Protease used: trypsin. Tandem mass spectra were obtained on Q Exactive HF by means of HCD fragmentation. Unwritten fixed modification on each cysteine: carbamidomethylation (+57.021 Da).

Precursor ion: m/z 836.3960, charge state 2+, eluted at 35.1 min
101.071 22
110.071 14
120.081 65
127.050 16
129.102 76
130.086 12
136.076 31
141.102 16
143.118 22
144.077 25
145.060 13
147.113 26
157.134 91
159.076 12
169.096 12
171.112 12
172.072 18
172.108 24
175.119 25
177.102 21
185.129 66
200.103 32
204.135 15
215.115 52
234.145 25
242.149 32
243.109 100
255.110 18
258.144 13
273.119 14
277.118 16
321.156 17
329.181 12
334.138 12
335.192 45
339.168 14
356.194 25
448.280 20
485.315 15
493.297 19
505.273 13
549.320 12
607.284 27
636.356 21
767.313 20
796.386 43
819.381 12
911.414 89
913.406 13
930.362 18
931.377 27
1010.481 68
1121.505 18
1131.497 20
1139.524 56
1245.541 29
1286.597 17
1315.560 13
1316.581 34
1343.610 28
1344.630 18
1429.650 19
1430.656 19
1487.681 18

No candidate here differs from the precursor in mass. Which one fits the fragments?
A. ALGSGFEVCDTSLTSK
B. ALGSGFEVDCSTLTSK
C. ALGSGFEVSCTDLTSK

The answer is ALGSGFEVDCSTLTSK, option B. Match counts for b and y ions: 15 for A, 17 for B and 14 for C.

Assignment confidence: secure
Identified fragments: 120.081 immonium F | 127.050 GS-H2O internal | 129.102 y1-H2O | 130.086 y1-NH3 | 143.118 LG-CO internal | 145.060 GS internal | 147.113 y1 | 157.134 a2 | 171.112 LG internal | 185.129 b2 | 234.145 y2 | 242.149 b3 | 258.144 LGS internal | 277.118 FE internal | 329.181 b4 | 334.138 GFE internal | 335.192 y3 | 448.280 y4 | 549.320 y5 | 636.356 y6 | 796.386 y7 | 911.414 y8 | 1010.481 y9 | 1121.505 y10-H2O | 1139.524 y10 | 1286.597 y11 | 1343.610 y12 | 1430.656 y13 | 1487.681 y14